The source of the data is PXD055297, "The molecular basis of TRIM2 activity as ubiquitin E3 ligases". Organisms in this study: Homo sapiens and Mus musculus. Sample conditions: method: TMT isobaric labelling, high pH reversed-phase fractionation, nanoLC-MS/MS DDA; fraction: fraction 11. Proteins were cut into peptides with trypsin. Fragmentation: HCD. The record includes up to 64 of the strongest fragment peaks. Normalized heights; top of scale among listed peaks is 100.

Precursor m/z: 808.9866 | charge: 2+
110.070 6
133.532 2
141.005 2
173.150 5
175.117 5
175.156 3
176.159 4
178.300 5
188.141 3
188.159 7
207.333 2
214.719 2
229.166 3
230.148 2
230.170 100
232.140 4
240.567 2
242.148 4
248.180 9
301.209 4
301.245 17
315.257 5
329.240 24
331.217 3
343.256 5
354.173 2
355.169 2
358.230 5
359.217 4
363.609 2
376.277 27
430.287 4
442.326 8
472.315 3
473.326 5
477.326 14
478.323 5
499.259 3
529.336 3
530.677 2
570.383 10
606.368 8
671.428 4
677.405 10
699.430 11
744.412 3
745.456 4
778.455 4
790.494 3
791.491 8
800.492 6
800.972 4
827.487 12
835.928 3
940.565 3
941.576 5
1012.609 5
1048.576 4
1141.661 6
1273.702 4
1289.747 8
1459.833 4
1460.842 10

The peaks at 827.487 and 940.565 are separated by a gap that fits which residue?
Spacing 113.078 -> leucine or isoleucine (L/I), residue mass 113.084.

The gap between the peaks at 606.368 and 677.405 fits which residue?
Gap: 71.037 | Match: alanine (A) | Residue mass: 71.037

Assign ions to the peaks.
whole tag = 230.170, a1 = 301.245, b1 = 329.240, y1 = 376.277, b2 = 442.326, y2 = 477.326, b3 = 570.383, y3 = 606.368, a4 = 671.428, y4 = 677.405, b4 = 699.430, y5 = 790.494, b5 = 827.487, b6 = 940.565

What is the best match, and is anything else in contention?
[+229.1629]-VLQEQIAETK[+229.1629]
Assignment confidence: 99%

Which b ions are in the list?
b1, b2, b3, b4, b5 and b6.

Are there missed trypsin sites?
There are none.

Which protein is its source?
GRIP and coiled-coil domain-containing protein 1 (Gcc1, Q9D4H2, Mus musculus), residues 217 to 226.

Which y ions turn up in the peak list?
y1, y2, y3, y4 and y5.